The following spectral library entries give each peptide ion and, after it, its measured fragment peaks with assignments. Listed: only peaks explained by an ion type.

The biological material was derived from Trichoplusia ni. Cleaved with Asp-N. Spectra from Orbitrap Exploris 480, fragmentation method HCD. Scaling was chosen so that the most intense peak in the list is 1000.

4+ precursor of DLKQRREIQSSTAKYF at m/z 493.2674
136.0759 1000 <imm. Y>
120.0808 884 <imm. F>
201.1235 529 <a2>
618.8472 417 <b10-H2O++>
627.8505 350 <b10++>
584.3352 345 <b9++>
463.7637 268 <b7++>
166.0871 216 <y1>
329.1502 205 <y2>
457.2451 193 <y3>
757.4107 185 <b13++>
575.8187 176 <b9-NH3++>
418.9027 173 <b10+++>
464.2523 169 <internal-TAKY>
662.3555 154 <b11-H2O++>
629.3334 133 <y5>
671.3723 126 <b11++>
Estimated confidence: secure, 99%

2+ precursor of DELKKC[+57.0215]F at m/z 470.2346
120.0810 1000 <imm. F>
217.0819 936 <a2>
245.0769 928 <b2>
454.2132 501 <y3>
582.3083 488 <y4>
695.3912 437 <y5>
403.7169 326 <y6-H2O++>
166.0868 317 <y1>
133.0433 280 <imm. C(cam)>
242.1860 225 <internal-LK>
326.1184 193 <y2>
Estimated confidence: secure, 99%

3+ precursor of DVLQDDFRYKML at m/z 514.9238
187.1079 1000 <a2>
215.1024 159 <b2>
1087.5259 158 <y8>
599.2886 146 <y9-H2O++>
242.1506 107 <internal-LQ>
857.4705 88 <y6>
263.1418 84 <y2>
608.2966 71 <y9++>
972.4980 56 <y7>
595.3381 43 <internal-FRYK>
448.2667 38 <internal-RYK>
429.2383 36 <y6++>
120.0812 29 <imm. F>
132.1025 27 <y1>
Estimated confidence: secure, 99%